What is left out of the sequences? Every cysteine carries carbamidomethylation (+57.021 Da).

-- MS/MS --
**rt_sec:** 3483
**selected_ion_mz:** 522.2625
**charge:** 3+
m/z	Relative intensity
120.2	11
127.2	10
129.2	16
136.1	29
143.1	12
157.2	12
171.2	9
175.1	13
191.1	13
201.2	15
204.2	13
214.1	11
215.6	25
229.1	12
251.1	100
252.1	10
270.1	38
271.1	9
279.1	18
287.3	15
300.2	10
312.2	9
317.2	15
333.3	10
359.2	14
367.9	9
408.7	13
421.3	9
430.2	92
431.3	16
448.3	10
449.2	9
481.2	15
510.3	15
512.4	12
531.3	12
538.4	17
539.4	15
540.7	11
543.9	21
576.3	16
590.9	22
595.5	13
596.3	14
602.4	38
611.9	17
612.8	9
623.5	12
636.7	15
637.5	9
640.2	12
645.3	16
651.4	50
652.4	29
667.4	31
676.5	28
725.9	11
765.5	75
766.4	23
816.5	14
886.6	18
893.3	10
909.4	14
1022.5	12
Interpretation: (+43.01)-AVEAAGHDDLLPGTR (prob. 0.80); else other (prob. 0.20)
Fragment assignments: [(430.2, "y4"), (667.4, "y13-H2O++"), (676.5, "y13++"), (886.6, "y8"), (611.9, "y12++"), (431.3, "y4 iso1"), (645.3, "b13++"), (576.3, "y11++"), (909.4, "b9"), (175.1, "y1"), (1022.5, "b10"), (725.9, "y14++"), (214.1, "b2"), (333.3, "y3")]

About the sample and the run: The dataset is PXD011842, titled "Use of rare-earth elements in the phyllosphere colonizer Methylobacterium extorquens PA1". Organism of origin: Methylorubrum extorquens PA1. Experimental condition: strain: PA1; material: bacterial cells. Peptides were produced with trypsin as the protease. The instrument was Orbitrap Fusion, and the fragmentation method was HCD. Expect fragment mass errors of up to 0.5 m/z.